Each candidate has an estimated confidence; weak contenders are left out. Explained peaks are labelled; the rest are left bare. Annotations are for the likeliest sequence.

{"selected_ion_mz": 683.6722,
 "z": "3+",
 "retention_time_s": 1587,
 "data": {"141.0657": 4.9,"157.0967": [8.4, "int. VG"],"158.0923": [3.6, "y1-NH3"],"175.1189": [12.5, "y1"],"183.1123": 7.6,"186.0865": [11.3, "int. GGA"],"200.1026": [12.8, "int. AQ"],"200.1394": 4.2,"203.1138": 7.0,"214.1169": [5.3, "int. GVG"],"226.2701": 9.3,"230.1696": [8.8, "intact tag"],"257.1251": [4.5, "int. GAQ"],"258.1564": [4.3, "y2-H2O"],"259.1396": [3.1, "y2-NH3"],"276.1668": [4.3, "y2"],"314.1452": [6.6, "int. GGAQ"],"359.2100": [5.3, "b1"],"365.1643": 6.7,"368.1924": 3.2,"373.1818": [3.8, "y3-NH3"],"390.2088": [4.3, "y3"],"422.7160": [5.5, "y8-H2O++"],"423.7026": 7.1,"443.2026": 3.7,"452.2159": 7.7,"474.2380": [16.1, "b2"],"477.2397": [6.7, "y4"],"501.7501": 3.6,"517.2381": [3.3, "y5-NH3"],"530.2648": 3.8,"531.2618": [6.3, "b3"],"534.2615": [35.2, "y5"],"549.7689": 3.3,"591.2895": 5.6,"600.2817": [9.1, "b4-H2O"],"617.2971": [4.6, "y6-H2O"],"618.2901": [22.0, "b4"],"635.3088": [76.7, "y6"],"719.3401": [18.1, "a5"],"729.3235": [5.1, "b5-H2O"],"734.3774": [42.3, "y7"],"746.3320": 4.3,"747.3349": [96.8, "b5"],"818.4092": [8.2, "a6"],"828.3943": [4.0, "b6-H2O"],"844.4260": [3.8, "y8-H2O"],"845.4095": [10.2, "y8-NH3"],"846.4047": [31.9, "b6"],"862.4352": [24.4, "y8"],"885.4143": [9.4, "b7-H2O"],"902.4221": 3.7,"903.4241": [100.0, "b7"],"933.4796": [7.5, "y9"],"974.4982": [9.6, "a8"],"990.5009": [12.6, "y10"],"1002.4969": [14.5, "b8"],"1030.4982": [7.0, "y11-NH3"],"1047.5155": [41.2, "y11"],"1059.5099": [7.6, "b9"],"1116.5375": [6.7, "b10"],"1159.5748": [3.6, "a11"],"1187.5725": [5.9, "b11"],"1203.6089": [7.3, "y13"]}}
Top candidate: (tmt)-EDGSEVGVGGAQVTGSNTR
Estimated confidence: 99%
Elemental formula: C79[13C]4H138N25[15N]O34; Calculated monoisotopic mass: 2047.9973 Da; Precursor error: -1.2 ppm; Matched intensity: 90%; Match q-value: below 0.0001; Protein: Cullin-3 (CUL3, Q13618); Species: Homo sapiens; Neutral mass: 2047.995 Da

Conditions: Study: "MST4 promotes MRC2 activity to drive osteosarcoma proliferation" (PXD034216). Sample from Homo sapiens. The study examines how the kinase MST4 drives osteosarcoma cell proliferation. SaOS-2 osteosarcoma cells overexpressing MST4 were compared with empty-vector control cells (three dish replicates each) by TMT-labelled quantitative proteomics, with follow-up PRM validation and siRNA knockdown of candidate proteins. Enzymatic digestion was performed using trypsin. The instrument was Orbitrap Fusion, and the fragmentation method was HCD.